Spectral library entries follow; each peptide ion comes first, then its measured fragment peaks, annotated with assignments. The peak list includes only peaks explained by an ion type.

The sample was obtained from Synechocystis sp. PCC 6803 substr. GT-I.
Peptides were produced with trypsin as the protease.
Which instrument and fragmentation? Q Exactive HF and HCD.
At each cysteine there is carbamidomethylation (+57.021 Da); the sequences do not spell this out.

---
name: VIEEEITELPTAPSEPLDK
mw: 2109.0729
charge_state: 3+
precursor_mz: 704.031
peaks:
  1054.542: 600  # y10
  1036.531: 212  # y10-H2O
  957.488: 250  # y9
  943.463: 161  # b8
  925.451: 135  # b8-H2O
  856.441: 271  # y8
  814.423: 66  # b7
  796.410: 120  # b7-H2O
  785.404: 999  # y7
  713.373: 110  # b6
  688.352: 106  # y6
  639.298: 81  # int(PSEPLD)
  600.287: 178  # b5
  527.775: 338  # y10++
  501.219: 98  # int(IEEE)
  473.224: 58  # int(EEIT)
  472.277: 421  # y4
  455.214: 75  # int(EPLD)
  393.206: 237  # y7++
  388.135: 113  # int(EEE)
  372.176: 65  # int(IEE)
  370.124: 56  # int(EEE-H2O)
  344.181: 78  # int(EIT)
  342.202: 71  # b3
  326.171: 110  # int(PLD)
  270.145: 81  # int(PTA)
  262.140: 67  # y2
  259.093: 84  # int(EE)
  252.134: 165  # int(PTA-H2O)
  243.134: 65  # int(IE)
  231.098: 107  # int(TE)
  213.160: 213  # b2
  213.087: 85  # int(TE-H2O)
  199.108: 122  # int(PT)
  185.165: 419  # a2
  181.097: 242  # int(PT-H2O)
  171.113: 117  # int(PT-CO)
  147.113: 57  # y1
Confidence: near certain

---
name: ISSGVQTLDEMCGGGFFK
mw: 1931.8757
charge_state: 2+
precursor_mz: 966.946
peaks:
  1645.737: 87  # y15
  1588.718: 72  # y14
  1489.646: 504  # y13
  1472.623: 499  # y13-NH3
  1471.635: 140  # y13-H2O
  1361.588: 999  # y12
  1343.577: 76  # y12-H2O
  1260.540: 645  # y11
  1147.453: 935  # y10
  1032.428: 413  # y9
  1014.418: 59  # y9-H2O
  903.386: 372  # y8
  772.345: 395  # y7
  736.321: 152  # y13-H2O++
  673.352: 94  # b7
  655.341: 127  # b7-H2O
  612.314: 351  # y6
  572.304: 84  # b6
  555.293: 125  # y5
  554.293: 56  # b6-H2O
  498.271: 121  # y4
  444.245: 195  # b5
  441.250: 87  # y3
  426.234: 78  # b5-H2O
  416.250: 272  # a5
  372.188: 91  # int(SGVQ)
  345.177: 163  # b4
  331.161: 483  # int(SSGV)
  327.166: 157  # b4-H2O
  294.182: 173  # y2
  285.156: 105  # int(GVQ)
  270.145: 99  # b3-H2O
  244.129: 158  # int(SGV)
  232.093: 122  # int(SSG)
  230.113: 63  # int(QT)
  228.134: 76  # int(VQ)
  214.083: 75  # int(SSG-H2O)
  212.103: 79  # int(QT-H2O)
  201.124: 167  # b2
  183.113: 87  # b2-H2O
  173.129: 97  # a2
  147.113: 100  # y1
Confidence: near certain